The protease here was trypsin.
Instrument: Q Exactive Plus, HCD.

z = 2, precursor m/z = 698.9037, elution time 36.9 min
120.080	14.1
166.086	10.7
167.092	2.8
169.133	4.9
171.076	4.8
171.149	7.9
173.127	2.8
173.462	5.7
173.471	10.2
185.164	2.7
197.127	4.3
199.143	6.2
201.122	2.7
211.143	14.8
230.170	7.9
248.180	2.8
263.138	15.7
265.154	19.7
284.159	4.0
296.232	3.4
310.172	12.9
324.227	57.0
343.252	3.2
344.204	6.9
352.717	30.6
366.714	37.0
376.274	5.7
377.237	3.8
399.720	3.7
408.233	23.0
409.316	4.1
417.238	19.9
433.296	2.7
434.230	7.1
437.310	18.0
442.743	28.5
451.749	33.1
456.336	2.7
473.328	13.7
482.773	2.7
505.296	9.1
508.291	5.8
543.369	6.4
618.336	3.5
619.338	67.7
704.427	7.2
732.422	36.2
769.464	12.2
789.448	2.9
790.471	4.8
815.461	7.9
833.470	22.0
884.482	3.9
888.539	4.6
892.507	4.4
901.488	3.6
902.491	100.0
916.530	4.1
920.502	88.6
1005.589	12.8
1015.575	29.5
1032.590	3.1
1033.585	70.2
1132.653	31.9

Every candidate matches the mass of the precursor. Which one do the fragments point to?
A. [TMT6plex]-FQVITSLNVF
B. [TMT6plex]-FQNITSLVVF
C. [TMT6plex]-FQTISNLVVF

Answer: B
Matched fragment ions of the b and y series: 6 for A, 11 for B and 8 for C.

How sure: 0.99
What each peak is: [(902.491, "b6-H2O"), (920.502, "b6"), (1033.585, "b7"), (619.338, "b3"), (732.422, "b4"), (1132.653, "b8"), (1015.575, "b7-H2O"), (833.470, "b5"), (265.154, "y2"), (120.080, "immonium F"), (1005.589, "a7"), (166.086, "y1"), (505.296, "b2"), (230.170, "cleaved tag"), (815.461, "b5-H2O"), (171.149, "internal VV-CO"), (704.427, "a4"), (199.143, "internal VV"), (892.507, "y8"), (377.237, "b1"), (173.127, "internal SL-CO"), (201.122, "internal SL")]